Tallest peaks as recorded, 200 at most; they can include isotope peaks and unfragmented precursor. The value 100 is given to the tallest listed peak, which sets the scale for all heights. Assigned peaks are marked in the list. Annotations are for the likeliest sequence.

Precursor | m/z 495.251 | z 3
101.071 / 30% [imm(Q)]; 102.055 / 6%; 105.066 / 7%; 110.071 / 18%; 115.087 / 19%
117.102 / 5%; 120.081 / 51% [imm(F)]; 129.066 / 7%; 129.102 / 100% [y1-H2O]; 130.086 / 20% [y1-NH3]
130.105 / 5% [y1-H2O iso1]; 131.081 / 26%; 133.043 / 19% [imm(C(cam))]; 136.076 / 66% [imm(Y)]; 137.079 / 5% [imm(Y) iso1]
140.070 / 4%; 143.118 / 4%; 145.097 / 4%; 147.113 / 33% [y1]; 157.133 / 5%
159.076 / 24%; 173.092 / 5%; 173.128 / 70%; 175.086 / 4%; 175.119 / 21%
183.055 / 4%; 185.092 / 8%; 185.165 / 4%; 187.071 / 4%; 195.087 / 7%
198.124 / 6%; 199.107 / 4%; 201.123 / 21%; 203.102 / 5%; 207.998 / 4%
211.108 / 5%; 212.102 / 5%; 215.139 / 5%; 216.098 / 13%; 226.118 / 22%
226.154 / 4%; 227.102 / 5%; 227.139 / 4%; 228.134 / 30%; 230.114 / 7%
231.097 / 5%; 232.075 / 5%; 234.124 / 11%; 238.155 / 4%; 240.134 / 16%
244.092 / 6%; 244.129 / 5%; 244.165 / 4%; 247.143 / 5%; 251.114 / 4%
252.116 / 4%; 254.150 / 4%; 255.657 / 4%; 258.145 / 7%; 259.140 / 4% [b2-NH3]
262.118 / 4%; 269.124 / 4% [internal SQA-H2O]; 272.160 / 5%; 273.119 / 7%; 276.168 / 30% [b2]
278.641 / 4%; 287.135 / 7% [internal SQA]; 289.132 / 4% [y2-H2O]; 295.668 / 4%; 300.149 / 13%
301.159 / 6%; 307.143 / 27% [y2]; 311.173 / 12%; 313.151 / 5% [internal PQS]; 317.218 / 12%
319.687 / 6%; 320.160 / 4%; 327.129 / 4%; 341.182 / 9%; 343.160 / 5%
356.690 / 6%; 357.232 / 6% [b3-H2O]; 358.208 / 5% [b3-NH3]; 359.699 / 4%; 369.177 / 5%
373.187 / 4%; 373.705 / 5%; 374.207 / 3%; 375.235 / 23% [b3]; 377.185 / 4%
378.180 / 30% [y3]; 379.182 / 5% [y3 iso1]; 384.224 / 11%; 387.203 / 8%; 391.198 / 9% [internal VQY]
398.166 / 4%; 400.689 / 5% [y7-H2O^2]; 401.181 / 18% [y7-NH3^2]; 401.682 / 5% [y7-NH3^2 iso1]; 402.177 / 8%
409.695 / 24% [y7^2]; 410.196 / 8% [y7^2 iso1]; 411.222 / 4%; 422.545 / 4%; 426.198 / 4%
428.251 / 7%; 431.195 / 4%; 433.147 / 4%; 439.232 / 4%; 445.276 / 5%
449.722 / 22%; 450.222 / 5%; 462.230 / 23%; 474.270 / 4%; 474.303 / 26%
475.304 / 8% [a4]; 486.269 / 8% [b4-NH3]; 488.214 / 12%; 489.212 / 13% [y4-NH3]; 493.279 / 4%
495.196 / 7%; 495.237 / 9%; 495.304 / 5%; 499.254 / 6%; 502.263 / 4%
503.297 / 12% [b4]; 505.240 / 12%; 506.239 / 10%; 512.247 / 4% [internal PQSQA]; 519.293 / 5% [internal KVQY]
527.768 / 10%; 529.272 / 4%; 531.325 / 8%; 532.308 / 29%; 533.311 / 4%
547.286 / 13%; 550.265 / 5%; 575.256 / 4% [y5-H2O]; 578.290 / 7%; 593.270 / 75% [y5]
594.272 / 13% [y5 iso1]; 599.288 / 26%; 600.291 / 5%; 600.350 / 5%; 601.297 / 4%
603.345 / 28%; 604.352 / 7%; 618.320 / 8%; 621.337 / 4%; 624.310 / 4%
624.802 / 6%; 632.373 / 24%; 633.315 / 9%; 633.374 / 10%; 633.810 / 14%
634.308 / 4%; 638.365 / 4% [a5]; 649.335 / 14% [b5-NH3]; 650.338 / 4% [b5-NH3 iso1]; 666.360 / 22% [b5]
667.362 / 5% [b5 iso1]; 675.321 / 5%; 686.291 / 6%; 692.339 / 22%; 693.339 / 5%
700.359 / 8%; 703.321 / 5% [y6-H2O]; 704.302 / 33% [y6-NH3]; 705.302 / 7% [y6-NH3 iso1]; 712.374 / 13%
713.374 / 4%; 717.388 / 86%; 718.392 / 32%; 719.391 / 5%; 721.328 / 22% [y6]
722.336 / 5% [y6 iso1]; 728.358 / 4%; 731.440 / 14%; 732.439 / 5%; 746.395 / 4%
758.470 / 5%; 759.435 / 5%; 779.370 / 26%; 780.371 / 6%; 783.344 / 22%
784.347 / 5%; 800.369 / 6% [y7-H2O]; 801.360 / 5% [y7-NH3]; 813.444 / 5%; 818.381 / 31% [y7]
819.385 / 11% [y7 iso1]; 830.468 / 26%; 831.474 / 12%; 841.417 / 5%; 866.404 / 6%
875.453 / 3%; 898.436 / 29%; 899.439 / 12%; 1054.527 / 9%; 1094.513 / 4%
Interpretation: FKVQYPQSQAC[Carbamidomethyl]K
Confidence: 99%
Modifications: carbamidomethylation on C11; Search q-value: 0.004; Organism: Homo sapiens; Measured neutral mass: 1482.731 Da
Probably mixed in: SAINEVVTR, 2+, precursor 494.77. Ions: 159.076 = b2, 175.119 = y1, 272.160 = b3, 474.303 = y4, 603.345 = y5, 717.388 = y6, 830.468 = y7

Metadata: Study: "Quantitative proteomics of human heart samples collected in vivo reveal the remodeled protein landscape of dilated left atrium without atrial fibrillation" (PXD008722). Source organism: Homo sapiens. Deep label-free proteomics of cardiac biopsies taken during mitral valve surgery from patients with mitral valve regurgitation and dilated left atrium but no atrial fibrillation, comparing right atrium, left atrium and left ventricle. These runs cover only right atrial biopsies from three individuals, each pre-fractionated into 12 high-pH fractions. Recorded for this sample: material: right atrium biopsy; clinical group: mitral valve regurgitation; fraction: 9. Protein cleavage by trypsin. Recorded with HCD fragmentation (instrument: Q Exactive).